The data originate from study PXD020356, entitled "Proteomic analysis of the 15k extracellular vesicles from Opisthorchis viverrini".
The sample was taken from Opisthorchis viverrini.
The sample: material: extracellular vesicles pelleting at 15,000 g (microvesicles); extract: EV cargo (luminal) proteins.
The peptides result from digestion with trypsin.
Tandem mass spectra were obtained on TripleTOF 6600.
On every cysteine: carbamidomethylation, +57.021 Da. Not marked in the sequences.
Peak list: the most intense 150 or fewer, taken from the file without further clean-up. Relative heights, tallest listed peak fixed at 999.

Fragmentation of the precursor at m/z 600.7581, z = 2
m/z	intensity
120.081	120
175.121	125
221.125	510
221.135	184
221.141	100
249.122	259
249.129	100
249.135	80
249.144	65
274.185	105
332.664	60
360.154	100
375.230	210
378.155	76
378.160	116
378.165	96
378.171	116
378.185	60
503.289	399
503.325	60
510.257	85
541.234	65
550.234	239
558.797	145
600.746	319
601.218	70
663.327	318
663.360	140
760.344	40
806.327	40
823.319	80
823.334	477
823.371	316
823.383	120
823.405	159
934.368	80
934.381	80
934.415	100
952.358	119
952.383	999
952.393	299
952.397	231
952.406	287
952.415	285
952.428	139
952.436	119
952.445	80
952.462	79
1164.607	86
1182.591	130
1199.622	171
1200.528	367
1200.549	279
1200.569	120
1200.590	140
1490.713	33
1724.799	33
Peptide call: TFECCGATVR
Posterior probability: 99%
Modified residues: only the fixed ones
Molecular formula: C48H77N15O17S2
Theoretical neutral mass: 1199.5063 Da
Intensity explained: 33%
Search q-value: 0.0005
Organism: Opisthorchis viverrini
Observed mass: 1199.502 Da
Fragment assignments: y1 +R = 175.121, y2 +V = 274.185, y3 +T = 375.230, y5 +GA = 503.289, y6 +C = 663.327, y7 +C = 823.371, y8 +E = 952.397, y9++ +F = 550.234, b2 +TF = 249.122, b3 +E = 378.165, y7-NH3 = 806.327, y8-H2O = 934.381, y9-H2O++ = 541.234, b3-H2O = 360.154, a2 = 221.125, F immonium = 120.081